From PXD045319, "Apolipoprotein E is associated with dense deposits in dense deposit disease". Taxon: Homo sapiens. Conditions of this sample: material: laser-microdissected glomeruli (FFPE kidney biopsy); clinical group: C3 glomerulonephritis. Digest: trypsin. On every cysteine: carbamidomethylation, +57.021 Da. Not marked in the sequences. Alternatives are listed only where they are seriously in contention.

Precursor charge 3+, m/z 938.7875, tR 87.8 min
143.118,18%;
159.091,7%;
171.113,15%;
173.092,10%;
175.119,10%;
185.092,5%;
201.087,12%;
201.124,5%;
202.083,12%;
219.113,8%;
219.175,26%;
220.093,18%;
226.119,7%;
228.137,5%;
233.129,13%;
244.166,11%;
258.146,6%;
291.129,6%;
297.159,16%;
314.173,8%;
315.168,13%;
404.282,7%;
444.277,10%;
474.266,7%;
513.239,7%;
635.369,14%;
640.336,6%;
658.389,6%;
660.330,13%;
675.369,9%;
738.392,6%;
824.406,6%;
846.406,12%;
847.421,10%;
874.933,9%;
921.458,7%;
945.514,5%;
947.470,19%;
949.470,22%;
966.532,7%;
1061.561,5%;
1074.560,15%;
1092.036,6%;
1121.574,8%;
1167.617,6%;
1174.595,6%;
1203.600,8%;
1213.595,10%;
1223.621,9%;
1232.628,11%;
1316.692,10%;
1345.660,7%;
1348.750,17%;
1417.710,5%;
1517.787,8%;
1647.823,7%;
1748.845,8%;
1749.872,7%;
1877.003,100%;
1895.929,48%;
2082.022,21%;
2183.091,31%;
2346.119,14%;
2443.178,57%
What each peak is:
y5: 658.389
y7: 945.514
y8: 1074.560
y9: 1203.600
y10: 1316.692
y13: 1647.823
y13²⁺: 824.406
y14: 1748.845
y14²⁺: 874.933
y15: 1895.929
y16: 2082.022
y17: 2183.091
y17²⁺: 1092.036
y18: 2346.119
y19: 2443.178
b2: 171.113
b3: 258.146
y19-NH3²⁺: 1213.595
a2: 143.118
EAL internal: 314.173
imm(W): 159.091
Ranked matches:
* VASNPYTWFTMEALEETWRNLQK: 99%
Formula: C128H188N32O38S
Theoretical neutral mass: 2813.3483 Da
Explained intensity: 38%
Protein: Spectrin alpha chain, non-erythrocytic 1 (SPTAN1, Q13813)
Precursor neutral mass: 2813.341 Da